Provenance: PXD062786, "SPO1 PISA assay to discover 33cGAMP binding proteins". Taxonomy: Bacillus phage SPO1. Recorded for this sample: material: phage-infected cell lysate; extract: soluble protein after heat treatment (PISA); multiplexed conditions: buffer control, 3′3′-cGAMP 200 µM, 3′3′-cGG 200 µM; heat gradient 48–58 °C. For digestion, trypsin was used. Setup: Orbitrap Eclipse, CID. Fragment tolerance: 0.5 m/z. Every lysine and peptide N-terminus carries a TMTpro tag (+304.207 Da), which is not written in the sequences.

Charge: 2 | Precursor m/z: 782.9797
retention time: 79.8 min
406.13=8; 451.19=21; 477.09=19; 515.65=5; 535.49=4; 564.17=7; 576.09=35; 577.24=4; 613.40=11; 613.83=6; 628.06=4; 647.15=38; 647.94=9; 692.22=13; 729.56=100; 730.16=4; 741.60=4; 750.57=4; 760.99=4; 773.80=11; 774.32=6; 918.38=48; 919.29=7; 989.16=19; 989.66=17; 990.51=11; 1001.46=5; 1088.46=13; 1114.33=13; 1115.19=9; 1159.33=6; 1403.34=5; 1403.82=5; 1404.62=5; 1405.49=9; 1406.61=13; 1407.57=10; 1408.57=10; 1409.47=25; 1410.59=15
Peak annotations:
ion	m/z
y(1)+	451.19
y(2)+	564.17
y(3)+	692.22
y(5)+	918.38
y(6)+	989.16
y(7)+	1088.46
y(8)+	1159.33
b(1)+	406.13
b(2)+	477.09
b(3)+	576.09
b(4)+	647.15
b(7)+	1001.46
b(8)+	1114.33
p-H2O++	773.80
b(3)+ isotope	577.24
y(5)+ isotope	919.29
b(8)+ isotope	1115.19
Rank 1: TAVAPEQIK (prob. 0.99)
Modifications: only the fixed ones | Formula: C58[13C]14H123N13[15N]4O20 | Error: -2.1 ppm | Share of listed intensity explained: 49% | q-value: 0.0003 | Precursor neutral mass: 1563.945 Da | Order taken from the database: P5-E6